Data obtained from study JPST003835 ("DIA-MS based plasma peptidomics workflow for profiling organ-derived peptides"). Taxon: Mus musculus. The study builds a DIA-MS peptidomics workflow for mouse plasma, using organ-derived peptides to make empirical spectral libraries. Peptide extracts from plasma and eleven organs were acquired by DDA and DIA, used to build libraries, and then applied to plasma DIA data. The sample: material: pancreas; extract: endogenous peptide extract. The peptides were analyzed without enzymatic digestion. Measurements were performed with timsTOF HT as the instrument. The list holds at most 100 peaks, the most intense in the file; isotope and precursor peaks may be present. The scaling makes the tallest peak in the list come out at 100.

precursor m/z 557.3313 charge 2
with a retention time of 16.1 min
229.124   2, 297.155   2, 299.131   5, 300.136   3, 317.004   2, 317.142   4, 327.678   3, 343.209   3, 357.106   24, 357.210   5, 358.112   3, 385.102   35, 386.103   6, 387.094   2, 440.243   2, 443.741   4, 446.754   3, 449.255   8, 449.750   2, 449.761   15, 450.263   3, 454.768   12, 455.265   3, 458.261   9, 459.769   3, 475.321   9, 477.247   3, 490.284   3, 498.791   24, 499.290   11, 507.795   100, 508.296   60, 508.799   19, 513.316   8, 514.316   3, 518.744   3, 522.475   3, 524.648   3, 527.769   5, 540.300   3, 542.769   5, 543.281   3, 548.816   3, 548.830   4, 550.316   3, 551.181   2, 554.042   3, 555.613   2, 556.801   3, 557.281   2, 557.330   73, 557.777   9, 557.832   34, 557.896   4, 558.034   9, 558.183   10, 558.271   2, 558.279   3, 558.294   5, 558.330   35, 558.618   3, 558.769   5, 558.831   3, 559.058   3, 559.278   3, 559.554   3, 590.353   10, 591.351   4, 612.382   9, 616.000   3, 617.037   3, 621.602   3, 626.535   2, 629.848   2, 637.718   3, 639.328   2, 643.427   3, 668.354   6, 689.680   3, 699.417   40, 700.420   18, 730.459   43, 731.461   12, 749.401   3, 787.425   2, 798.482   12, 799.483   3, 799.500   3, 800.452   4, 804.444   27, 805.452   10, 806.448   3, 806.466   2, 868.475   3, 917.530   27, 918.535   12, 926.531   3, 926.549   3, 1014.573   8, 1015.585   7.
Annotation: 475.321: y4; 590.353: y5 +D; 804.444: y7 +DV; 917.530: y8 +I; 1014.573: y9 +P; 507.795: y9++; 639.328: b6; 868.475: b8 +KT; 498.791: b9++ +K; 787.425: y7-NH3; 490.284: b9-NH3++; 548.816: prec-NH3++; 557.330: prec++; 499.290: b9++ iso1; 508.296: y9++ iso1; 508.799: y9++ iso2; 557.832: prec++ iso1; 591.351: y5 iso1; 805.452: y7 iso1; 806.448: y7 iso2; 918.535: y8 iso1; 1015.585: y9 iso1
Putative peptide: VPIDVDKTKV
How sure: 99%
Modified residues: none; Molecular formula: C50H88N12O16; Calculated mass: 1112.6441 Da; Precursor mass error: +3.5 ppm; Intensity explained: 47%; Taxon: Mus musculus; Measured neutral mass: 1112.648 Da; Residues whose order the peaks leave open: D4-V5, K7-T8